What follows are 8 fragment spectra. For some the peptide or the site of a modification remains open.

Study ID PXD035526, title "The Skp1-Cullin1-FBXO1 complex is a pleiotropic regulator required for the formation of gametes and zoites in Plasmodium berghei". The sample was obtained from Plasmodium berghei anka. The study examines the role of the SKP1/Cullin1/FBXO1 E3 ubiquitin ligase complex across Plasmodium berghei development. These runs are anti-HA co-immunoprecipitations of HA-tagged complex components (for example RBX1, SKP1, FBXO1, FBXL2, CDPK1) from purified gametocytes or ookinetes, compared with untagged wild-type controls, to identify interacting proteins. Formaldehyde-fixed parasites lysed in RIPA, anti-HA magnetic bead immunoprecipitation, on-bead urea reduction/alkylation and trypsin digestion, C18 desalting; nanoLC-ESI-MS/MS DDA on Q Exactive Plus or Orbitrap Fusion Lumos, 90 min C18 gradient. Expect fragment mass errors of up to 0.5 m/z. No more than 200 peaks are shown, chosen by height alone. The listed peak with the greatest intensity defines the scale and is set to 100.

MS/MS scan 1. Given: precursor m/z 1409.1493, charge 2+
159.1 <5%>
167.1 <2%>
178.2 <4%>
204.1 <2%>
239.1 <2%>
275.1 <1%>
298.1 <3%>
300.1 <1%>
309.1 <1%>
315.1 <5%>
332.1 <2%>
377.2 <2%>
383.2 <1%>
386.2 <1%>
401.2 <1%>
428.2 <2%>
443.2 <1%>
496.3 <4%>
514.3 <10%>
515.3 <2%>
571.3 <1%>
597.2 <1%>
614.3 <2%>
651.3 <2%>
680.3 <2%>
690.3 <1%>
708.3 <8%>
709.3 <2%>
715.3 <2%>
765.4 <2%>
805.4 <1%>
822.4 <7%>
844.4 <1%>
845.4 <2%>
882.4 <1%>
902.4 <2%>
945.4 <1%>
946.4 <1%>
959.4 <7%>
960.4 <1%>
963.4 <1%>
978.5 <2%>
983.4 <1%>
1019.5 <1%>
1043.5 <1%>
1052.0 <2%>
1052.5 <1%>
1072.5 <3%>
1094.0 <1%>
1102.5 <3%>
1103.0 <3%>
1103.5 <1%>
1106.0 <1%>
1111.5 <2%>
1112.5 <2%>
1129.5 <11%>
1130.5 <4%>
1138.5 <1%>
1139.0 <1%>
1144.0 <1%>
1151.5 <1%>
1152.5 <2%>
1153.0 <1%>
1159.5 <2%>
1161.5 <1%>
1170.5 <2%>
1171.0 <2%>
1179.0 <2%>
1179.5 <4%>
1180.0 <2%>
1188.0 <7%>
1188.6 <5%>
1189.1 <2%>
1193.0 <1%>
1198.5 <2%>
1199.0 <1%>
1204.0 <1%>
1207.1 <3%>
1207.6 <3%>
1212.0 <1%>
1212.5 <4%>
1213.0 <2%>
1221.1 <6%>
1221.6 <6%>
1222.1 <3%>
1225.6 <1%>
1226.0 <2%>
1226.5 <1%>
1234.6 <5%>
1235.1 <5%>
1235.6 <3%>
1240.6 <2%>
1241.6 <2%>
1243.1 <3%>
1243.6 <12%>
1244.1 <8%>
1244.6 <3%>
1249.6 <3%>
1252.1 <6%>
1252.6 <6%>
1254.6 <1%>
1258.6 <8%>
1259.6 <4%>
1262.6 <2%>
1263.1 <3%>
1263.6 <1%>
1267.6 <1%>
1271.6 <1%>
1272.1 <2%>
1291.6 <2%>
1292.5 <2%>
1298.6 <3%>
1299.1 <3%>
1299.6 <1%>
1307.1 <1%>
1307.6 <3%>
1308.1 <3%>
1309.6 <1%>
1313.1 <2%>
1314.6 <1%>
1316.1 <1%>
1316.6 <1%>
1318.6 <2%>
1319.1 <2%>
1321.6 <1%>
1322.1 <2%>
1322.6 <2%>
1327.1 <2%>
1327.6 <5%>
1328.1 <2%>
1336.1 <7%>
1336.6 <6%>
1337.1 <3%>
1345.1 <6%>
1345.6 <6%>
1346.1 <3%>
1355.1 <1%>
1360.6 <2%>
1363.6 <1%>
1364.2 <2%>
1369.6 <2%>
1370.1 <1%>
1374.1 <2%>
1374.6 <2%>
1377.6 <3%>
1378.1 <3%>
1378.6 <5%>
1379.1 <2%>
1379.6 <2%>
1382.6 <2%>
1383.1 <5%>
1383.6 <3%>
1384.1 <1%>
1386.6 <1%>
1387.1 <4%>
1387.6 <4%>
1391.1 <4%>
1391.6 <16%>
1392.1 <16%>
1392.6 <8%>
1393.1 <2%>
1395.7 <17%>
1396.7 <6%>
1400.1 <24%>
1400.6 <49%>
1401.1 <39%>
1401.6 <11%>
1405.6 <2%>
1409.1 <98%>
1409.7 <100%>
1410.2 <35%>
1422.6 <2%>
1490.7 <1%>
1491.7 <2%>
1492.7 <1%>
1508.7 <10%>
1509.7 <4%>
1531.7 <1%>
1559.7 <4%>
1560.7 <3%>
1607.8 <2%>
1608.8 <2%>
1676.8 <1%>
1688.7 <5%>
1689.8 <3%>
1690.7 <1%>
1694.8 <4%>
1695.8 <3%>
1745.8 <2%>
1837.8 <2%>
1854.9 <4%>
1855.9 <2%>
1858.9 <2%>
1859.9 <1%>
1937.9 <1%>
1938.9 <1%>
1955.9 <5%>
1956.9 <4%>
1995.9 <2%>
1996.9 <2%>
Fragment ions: none made
Candidate peptides: no reliable match

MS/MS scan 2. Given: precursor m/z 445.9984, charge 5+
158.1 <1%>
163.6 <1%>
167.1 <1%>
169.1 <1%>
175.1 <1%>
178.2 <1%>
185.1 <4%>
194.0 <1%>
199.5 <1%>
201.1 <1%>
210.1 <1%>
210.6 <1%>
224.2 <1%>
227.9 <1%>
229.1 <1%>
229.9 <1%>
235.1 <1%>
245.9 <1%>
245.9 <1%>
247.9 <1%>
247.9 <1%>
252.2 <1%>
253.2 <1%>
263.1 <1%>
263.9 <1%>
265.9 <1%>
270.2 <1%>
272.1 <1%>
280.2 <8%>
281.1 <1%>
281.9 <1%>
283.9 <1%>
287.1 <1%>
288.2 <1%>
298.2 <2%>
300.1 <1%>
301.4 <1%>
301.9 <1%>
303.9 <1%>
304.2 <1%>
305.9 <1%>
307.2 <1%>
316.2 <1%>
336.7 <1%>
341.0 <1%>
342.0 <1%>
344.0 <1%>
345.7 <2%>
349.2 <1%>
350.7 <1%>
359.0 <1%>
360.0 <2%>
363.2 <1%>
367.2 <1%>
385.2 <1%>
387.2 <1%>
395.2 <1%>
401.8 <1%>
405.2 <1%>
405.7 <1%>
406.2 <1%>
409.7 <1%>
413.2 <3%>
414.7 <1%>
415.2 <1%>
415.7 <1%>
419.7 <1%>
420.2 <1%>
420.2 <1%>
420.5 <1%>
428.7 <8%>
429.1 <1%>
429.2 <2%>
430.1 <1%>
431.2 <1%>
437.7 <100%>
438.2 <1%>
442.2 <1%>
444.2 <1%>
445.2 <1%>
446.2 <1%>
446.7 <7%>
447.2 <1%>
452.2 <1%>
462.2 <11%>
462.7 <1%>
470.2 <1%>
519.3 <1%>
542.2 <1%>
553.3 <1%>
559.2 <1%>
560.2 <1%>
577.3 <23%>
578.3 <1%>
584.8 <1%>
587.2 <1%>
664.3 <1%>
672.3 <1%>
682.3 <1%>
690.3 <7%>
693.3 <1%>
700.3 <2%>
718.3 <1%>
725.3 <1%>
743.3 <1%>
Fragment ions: none made
Candidate peptides: unassigned

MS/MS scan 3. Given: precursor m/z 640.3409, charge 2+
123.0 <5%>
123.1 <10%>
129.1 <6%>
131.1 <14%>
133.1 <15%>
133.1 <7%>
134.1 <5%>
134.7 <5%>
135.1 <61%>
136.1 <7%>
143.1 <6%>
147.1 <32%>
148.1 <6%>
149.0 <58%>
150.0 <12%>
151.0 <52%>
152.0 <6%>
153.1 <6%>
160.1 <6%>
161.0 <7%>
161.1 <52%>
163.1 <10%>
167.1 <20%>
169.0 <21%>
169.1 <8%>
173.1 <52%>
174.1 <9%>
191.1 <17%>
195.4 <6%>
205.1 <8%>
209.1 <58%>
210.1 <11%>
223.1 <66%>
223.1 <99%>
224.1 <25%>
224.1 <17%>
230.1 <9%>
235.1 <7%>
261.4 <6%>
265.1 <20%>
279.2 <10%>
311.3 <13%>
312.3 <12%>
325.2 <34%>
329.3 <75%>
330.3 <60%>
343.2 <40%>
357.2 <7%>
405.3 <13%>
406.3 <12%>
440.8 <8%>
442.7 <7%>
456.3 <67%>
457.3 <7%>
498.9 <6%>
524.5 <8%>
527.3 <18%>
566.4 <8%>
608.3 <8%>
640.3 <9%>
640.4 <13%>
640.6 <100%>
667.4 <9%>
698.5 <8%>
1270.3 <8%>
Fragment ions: none made
Candidate peptides: no reliable match

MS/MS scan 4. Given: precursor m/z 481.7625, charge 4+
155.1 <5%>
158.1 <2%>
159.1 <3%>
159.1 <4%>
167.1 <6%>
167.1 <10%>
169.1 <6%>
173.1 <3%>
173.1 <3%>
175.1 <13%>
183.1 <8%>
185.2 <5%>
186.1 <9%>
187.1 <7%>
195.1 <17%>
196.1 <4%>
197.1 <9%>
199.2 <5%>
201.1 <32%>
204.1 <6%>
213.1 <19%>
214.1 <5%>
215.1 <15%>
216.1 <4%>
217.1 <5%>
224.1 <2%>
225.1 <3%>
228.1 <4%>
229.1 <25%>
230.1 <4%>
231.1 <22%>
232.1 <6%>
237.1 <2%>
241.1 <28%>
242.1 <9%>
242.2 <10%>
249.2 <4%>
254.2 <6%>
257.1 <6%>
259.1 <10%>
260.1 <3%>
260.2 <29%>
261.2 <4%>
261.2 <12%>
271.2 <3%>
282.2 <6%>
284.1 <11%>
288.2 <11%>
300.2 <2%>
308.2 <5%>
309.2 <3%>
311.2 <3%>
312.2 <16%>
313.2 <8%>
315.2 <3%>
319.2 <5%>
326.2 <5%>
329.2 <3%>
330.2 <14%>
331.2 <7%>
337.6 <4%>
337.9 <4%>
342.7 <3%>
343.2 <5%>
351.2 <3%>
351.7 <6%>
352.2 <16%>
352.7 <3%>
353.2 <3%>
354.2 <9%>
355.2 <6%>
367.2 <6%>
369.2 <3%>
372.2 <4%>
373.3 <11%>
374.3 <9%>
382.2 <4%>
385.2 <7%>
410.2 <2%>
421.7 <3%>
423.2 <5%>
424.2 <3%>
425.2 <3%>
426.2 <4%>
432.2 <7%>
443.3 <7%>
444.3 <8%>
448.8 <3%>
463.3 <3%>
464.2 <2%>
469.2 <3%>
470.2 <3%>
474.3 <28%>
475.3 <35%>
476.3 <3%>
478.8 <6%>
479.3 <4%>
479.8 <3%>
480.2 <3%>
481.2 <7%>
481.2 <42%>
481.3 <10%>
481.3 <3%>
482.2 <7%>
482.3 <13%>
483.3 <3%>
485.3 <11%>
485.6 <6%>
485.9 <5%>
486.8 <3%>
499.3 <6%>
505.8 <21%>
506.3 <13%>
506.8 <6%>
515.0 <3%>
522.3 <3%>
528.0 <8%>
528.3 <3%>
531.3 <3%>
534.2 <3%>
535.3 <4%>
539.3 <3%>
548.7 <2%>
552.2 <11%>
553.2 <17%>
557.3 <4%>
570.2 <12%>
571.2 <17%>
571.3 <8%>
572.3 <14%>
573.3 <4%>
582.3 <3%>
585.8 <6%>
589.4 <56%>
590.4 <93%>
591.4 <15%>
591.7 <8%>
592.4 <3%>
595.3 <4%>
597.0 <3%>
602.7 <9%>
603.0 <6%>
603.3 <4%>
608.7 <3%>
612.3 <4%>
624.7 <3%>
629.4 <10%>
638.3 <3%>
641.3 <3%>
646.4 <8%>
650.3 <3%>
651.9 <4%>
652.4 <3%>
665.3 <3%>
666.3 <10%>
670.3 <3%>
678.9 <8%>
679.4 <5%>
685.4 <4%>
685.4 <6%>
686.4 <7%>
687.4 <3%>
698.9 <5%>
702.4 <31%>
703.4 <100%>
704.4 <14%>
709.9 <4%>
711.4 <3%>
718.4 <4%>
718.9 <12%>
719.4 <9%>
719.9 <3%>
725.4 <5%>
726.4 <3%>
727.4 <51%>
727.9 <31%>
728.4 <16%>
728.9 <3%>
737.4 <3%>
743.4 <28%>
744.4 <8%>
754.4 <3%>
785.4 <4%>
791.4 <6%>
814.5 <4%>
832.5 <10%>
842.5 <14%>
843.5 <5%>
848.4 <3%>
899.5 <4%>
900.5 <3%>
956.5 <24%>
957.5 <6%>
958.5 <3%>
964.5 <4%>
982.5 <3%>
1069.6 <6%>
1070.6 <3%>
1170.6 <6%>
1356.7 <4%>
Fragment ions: none made
Candidate peptides: no reliable match

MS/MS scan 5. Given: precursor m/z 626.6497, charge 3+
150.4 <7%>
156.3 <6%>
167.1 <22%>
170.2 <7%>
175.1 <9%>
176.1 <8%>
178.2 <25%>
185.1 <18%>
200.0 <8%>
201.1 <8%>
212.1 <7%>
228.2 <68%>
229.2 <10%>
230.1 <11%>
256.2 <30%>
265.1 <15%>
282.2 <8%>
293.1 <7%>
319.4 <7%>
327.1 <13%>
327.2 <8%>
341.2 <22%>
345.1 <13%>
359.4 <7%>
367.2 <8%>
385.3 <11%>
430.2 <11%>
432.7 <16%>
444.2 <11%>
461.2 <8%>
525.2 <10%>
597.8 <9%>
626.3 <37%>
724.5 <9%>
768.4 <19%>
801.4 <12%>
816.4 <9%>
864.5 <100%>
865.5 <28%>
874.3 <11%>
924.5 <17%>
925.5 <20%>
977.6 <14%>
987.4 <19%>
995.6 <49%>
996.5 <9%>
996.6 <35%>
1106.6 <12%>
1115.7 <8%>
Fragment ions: 864.5 y6, 228.2 b2, 995.6 b9-H2O, 865.5 y6 isotope, 341.2 b3, 924.5 b8-H2O, 432.7 y6++, 801.4 b13++, 525.2 y8++, 996.5 b9-H2O isotope, 200.0 a2, 359.4 y3-H3PO4
Candidate peptides:
1) INLNINFIANRHT(+79.97)Q(+0.98)K with an M+1 precursor (low)
2) IN(+0.98)LNINFIANRHT(+79.97)QK with an M+1 precursor (very low)
3) INLNINFIAN(+0.98)RHT(+79.97)Q(+0.98)K (very low)

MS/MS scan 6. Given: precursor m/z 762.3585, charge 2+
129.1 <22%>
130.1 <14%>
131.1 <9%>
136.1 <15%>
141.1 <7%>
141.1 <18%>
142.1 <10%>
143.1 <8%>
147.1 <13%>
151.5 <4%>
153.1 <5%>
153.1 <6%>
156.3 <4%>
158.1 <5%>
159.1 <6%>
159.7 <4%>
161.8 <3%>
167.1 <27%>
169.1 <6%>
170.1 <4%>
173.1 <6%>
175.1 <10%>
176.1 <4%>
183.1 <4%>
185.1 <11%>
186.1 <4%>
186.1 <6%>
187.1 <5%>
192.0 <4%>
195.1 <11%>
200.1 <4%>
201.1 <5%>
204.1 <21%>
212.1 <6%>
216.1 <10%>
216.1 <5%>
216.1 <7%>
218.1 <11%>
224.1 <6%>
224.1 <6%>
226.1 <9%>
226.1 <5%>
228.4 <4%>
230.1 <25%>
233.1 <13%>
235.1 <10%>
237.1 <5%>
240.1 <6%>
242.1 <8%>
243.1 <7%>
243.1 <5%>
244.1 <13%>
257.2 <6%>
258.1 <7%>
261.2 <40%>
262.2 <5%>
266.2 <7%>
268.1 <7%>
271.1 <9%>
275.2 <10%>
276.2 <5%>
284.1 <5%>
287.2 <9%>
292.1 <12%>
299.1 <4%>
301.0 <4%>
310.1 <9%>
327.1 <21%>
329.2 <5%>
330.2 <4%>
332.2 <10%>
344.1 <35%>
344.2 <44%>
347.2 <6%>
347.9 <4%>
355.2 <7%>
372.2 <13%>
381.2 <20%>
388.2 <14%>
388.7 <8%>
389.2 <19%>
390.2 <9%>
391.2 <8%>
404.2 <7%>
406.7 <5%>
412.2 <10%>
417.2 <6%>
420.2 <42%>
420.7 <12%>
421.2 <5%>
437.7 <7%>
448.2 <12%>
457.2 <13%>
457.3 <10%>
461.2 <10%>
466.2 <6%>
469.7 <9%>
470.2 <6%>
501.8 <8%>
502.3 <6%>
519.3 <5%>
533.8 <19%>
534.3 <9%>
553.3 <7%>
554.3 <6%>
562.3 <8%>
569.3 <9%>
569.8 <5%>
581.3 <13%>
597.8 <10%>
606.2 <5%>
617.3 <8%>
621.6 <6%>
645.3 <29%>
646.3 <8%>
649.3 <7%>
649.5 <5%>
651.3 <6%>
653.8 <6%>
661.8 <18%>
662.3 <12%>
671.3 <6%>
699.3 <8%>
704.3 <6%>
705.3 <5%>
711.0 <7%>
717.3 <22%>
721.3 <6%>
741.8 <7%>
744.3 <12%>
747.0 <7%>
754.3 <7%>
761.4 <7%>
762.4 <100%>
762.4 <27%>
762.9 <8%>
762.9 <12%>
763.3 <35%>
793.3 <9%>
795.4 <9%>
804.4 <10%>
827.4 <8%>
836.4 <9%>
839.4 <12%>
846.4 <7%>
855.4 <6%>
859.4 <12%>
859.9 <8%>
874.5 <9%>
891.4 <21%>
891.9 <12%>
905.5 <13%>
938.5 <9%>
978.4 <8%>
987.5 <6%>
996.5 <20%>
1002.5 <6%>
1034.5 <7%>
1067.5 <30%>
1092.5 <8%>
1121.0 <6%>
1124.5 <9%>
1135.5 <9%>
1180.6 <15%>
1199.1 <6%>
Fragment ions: none made
Candidate peptides: unknown

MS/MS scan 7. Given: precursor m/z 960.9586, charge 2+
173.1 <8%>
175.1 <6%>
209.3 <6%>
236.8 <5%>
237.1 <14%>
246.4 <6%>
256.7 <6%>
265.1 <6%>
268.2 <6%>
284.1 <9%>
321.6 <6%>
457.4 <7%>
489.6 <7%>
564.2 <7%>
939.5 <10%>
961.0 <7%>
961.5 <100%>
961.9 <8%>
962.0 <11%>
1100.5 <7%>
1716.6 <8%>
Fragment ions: none made
Candidate peptides: unassigned

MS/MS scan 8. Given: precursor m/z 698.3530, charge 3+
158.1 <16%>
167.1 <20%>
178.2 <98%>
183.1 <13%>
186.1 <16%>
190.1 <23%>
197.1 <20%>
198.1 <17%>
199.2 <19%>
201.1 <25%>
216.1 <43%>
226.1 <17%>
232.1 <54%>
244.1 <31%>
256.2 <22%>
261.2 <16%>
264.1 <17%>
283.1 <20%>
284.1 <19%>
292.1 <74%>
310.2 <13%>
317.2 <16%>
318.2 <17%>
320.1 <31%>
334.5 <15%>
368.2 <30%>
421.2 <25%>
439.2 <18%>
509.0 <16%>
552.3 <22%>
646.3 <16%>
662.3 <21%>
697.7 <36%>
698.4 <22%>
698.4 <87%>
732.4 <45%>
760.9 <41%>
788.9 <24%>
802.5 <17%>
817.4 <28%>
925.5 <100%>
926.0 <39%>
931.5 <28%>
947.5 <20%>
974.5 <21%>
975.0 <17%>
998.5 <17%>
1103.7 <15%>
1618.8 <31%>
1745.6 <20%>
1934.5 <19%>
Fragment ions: none made
Candidate peptides: unidentified